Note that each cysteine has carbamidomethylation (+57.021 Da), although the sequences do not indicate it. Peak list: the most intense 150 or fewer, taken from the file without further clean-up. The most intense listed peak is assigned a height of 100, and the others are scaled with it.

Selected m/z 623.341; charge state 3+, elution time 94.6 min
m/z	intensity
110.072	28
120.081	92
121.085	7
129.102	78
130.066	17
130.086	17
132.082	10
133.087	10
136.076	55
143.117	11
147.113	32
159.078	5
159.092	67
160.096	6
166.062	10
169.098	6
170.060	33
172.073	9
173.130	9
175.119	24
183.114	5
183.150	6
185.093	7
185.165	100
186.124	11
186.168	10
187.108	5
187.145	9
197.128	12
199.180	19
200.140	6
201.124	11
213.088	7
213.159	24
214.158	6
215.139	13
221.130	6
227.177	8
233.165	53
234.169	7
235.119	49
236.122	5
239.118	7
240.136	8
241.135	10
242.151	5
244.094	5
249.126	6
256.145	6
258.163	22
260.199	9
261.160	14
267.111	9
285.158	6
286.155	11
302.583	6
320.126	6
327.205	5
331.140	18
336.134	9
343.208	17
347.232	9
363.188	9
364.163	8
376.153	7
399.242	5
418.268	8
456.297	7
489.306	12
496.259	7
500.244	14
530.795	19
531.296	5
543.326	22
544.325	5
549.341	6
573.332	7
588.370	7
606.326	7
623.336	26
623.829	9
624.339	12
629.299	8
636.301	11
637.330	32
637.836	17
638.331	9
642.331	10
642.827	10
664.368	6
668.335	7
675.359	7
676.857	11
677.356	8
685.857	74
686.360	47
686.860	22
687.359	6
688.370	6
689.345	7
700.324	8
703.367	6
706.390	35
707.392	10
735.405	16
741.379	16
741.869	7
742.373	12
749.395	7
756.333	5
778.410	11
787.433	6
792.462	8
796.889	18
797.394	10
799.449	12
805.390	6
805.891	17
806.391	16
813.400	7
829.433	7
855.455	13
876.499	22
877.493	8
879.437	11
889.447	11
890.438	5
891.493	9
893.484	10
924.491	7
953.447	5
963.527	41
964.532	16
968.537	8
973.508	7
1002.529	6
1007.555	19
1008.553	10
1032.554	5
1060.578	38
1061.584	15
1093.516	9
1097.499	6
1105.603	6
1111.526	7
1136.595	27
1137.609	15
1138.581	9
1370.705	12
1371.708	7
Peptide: LVWVPHESQGFVAASIK
Chance of being right: 99%
Molecular formula: C88H134N22O23
Matched intensity: 40%
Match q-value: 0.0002
Ions assigned:
ion	m/z
y1	147.113
y2	260.199
y3	347.232
y4	418.268
y5	489.306
y6	588.370
y8	792.462
y10	1007.555
y11	1136.595
y12(2+)	637.330
y13	1370.705
y13(2+)	685.857
y14(2+)	735.405
b2	213.159
b3	399.242
y1-H2O	129.102
y1-NH3	130.086
y4-NH3(2+)	201.124
y13-H2O(2+)	676.857
a2	185.165
VAA internal	242.151
PHE internal	364.163
imm. H	110.072
imm. F	120.081
imm. W	159.092
imm. F isotope	121.085
imm. W isotope	160.096
a2 isotope	186.168
y12(2+) isotope	637.836
y12(2+) 2nd isotope	638.331
y13-H2O(2+) isotope	677.356
y13(2+) isotope	686.360
y13(2+) 2nd isotope	686.860
y13(2+) 3rd isotope	687.359
y10 isotope	1008.553
y11 isotope	1137.609
y13 isotope	1371.708

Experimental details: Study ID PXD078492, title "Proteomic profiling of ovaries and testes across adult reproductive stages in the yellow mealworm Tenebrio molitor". The sample analysed here came from Tenebrio molitor. The study profiles the proteomes of adult yellow mealworm gonads to follow reproductive ageing. Ovaries and testes were taken from one eclosion cohort at 1, 20 and 50 days after eclosion: newly emerged adults, peak oviposition and post-peak. Recorded for this sample: material: ovary; time: 1 days post-eclosion. Protease used: trypsin. Acquisition details: instrument Q Exactive HF, fragmentation HCD.